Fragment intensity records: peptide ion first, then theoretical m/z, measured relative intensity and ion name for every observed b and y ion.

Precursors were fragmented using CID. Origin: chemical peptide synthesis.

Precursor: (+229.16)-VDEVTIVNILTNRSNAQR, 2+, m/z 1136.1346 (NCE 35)
444.266	180	b2
488.258	20	y4
530.286	20	y9^2+
573.308	110	b3
575.290	40	y5
643.850	50	y11^2+
672.377	110	b4
731.391	50	y6
773.424	90	b5
800.450	40	y14^2+
845.434	30	y7
848.993	30	b13^2+
849.984	100	y15^2+
886.508	110	b6
892.509	30	b14^2+
914.505	999	y16^2+
946.481	20	y8
949.531	50	b15^2+
972.019	130	y17^2+
985.049	40	b16^2+
985.577	140	b7
1049.079	250	b17^2+
1059.565	30	y9
1099.620	80	b8
1172.649	20	y10
1212.704	80	b9
1286.692	30	y11
1325.788	60	b10
1385.761	20	y12
1426.835	20	b11
1498.845	20	y13
1540.878	20	b12
1599.893	10	y14
1696.979	20	b13
1698.961	10	y15
1784.011	20	b14
1828.004	10	y16
1898.054	10	b15
1943.031	10	y17
1969.092	10	b16

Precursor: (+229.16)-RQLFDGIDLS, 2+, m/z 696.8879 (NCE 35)
445.258	529	b5^2+
473.769	30	b6^2+
530.311	40	b7^2+
587.825	999	b8^2+
627.414	10	b3
644.367	260	b9^2+
774.482	10	b4
889.509	50	b5
1059.615	10	b7
1174.642	10	b8

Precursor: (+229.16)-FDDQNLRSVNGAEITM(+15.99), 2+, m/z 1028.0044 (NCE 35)
377.239	40	b1
380.185	10	y3
492.266	390	b2
509.228	10	y4
603.309	20	b8^2+
607.292	799	b3
637.286	40	y6
652.843	40	b9^2+
709.865	739	b10^2+
735.351	40	b4
738.376	60	b11^2+
751.329	10	y7
773.894	150	b12^2+
782.375	10	y14^2+
838.416	999	b13^2+
839.889	20	y15^2+
849.394	80	b5
850.398	30	y8
894.958	759	b14^2+
937.430	40	y9
945.481	579	b15^2+
962.478	110	b6
1093.531	30	y10
1118.579	80	b7
1205.611	30	b8
1206.615	20	y11
1304.680	140	b9
1320.658	20	y12
1418.723	70	b10
1448.716	180	y13
1475.744	20	b11
1546.781	70	b12
1563.743	110	y14
1675.824	30	b13
1678.770	20	y15
1788.908	30	b14

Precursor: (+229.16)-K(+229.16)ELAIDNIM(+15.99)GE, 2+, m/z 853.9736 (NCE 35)
352.117	64	y3
465.201	32	y4
507.342	97	b5^2+
564.855	999	b6^2+
579.244	64	y5
587.428	64	b1
621.877	774	b7^2+
678.419	838	b8^2+
716.471	97	b2
751.936	548	b9^2+
780.447	226	b10^2+
807.355	32	y7
829.555	129	b3
900.592	161	b4
1013.676	258	b5
1128.703	354	b6
1242.746	97	b7
1355.830	129	b8

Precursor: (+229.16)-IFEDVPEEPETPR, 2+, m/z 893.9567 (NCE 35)
272.172	10	y2
343.254	100	b1
373.219	80	y3
490.323	70	b2
599.315	420	y5
619.365	110	b3
728.357	210	y6
734.392	999	b4
833.461	440	b5
857.400	20	y7
930.513	20	b6
954.453	430	y8
1053.521	609	y9
1059.556	170	b7
1168.548	100	y10
1188.599	310	b8
1297.591	50	y11
1414.694	60	b10
1444.659	170	y12
1515.742	20	b11
1612.794	10	b12

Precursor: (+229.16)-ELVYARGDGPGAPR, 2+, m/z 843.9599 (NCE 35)
272.172	10	y2
359.213	20	b1
400.230	10	y4
472.297	30	b2
497.283	20	y5
554.305	899	y6
567.311	50	b8^2+
571.365	40	b3
664.857	180	y13^2+
672.859	10	b11^2+
708.378	50	b12^2+
726.353	40	y8
734.429	30	b4
756.904	30	b13^2+
805.466	40	b5
961.567	40	b6
1116.554	80	y11
1133.615	999	b8
1190.637	20	b9
1415.748	30	b12
1512.801	20	b13

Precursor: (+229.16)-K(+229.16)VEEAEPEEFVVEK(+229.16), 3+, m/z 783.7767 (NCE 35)
343.752	20	b2^2+
376.276	220	y1
408.273	80	b3^2+
472.794	220	b4^2+
505.318	380	y2
508.313	180	b5^2+
572.834	949	b6^2+
587.428	30	b1
603.334	160	y8^2+
604.387	689	y3
621.361	110	b7^2+
686.497	380	b2
703.455	370	y4
750.403	869	b9^2+
767.896	20	y11^2+
815.539	60	b3
823.938	999	b10^2+
832.417	10	y12^2+
850.524	240	y5
873.472	739	b11^2+
923.006	270	b12^2+
944.582	50	b4
979.566	120	y6
987.527	100	b13^2+
1015.619	70	b5
1108.609	30	y7
1144.661	440	b6
1205.661	300	y8
1334.704	10	y9
1370.757	20	b8
1405.741	20	y10
1499.799	10	b9

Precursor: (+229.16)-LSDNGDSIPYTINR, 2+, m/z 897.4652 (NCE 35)
289.162	10	y2
343.254	140	b1
402.246	40	y3
430.286	90	b2
503.294	50	y4
545.313	759	b3
568.291	20	y10^2+
625.312	10	y11^2+
659.356	70	b4
666.357	30	y5
716.378	30	b5
726.342	20	y13^2+
763.410	629	y6
831.405	999	b6
876.494	130	y7
918.437	190	b7
963.526	909	y8
1031.521	430	b8
1078.553	30	y9
1128.573	20	b9
1135.574	70	y10
1249.617	569	y11
1291.637	40	b10
1364.644	40	y12
1392.684	30	b11
1451.676	150	y13
1505.769	20	b12
1619.811	60	b13

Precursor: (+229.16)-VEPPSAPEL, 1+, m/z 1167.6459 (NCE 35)
329.239	20	b1
358.197	50	y3
458.281	440	b2
555.334	60	b3
613.319	40	y6
652.387	10	b4
710.372	999	y7
739.419	220	b5
810.456	759	b6
839.415	30	y8
907.509	20	b7
1036.551	220	b8

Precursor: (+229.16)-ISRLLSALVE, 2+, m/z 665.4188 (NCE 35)
247.129	30	y2
343.254	20	b1
406.781	20	b5^2+
450.297	40	b6^2+
485.816	270	b7^2+
542.358	999	b8^2+
586.387	20	b3
591.892	839	b9^2+
699.471	10	b4
812.556	40	b5
899.588	30	b6
900.551	10	y8
970.625	120	b7
987.583	90	y9
1083.709	260	b8
1182.777	30	b9

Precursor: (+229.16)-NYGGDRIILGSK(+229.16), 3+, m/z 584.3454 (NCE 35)
188.642	10	y1^2+
344.213	120	b1
376.276	100	y1
446.727	420	b6^2+
463.308	140	y2
503.269	80	b7^2+
507.276	110	b2
508.345	999	y7^2+
520.329	609	y3
559.811	120	b8^2+
564.298	100	b3
565.858	50	y8^2+
594.369	20	y9^2+
616.353	140	b9^2+
621.319	60	b4
622.880	210	y10^2+
633.413	420	y4
644.864	60	b10^2+
688.380	40	b11^2+
704.411	310	y11^2+
736.346	569	b5
746.497	180	y5
859.581	260	y6
1015.683	10	y7
1118.616	20	b8

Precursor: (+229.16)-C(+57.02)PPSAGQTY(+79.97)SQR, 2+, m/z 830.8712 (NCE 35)
303.178	40	y2
390.210	759	y3
460.187	20	y7^2+
487.254	60	b2
539.222	20	y9^2+
584.306	40	b3
587.748	120	y10^2+
633.239	50	y4
671.338	180	b4
734.287	180	y5
742.376	250	b5
799.397	929	b6
862.345	20	y6
919.367	130	y7
927.456	90	b7
990.404	70	y8
1028.503	40	b8
1077.436	320	y9
1174.489	160	y10
1271.533	999	b9
1358.565	20	b10
1486.624	60	b11

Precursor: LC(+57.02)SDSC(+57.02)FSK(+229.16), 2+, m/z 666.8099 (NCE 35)
274.122	220	b2
361.154	60	b3
376.276	569	y1
385.707	40	y4^2+
429.223	20	y5^2+
463.308	749	y2
476.181	280	b4
486.737	40	y6^2+
530.253	90	y7^2+
563.213	90	b5
610.376	929	y3
723.244	150	b6
770.407	340	y4
857.439	320	y5
870.312	240	b7
957.344	160	b8
972.466	150	y6
1059.498	999	y7